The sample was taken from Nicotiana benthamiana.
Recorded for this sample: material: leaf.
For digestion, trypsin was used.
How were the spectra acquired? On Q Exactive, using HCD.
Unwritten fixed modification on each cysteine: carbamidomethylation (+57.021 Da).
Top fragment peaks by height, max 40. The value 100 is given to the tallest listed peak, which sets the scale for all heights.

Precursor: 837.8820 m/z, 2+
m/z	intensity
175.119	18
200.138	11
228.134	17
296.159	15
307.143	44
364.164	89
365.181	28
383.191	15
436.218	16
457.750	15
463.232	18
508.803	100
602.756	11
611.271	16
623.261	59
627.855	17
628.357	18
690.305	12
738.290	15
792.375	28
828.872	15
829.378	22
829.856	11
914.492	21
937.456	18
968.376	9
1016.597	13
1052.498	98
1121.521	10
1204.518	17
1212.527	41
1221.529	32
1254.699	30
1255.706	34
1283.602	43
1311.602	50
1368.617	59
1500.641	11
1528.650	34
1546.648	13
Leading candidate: [-17.0265]-QIASAPRTEDCVGCK (99%)
Mods: cyclisation to pyroglutamate on the N-terminus | Chemical formula: C67H111N21O25S2 | Calculated mass: 1673.7501 Da | Error: -0.4 ppm | Intensity explained: 65% | Bond coverage: 10 of 14 | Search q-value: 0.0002 | Observed mass: 1673.749 Da | Order taken from the database: Q1-A3, P6-R7, T8-E9
Annotation:
* 296.16 = b(3)
* 307.14 = y(2)
* 364.16 = y(3)
* 365.18 = b(4)-H2O
* 383.19 = b(4)
* 436.22 = b(5)-H2O
* 463.23 = y(4)
* 602.76 = y(10)-NH3++
* 611.27 = y(10)++
* 623.26 = y(5)
* 690.31 = y(12)++
* 738.29 = y(6)
* 828.87 = precursor-H2O++
* 829.38 = precursor-H2O++ iso1
* 968.38 = y(8)
* 1052.50 = b(10)
* 1212.53 = b(11)
* 1221.53 = y(10)
* 1283.60 = a(12)
* 1311.60 = b(12)
* 1368.62 = b(13)
* 1528.65 = b(14)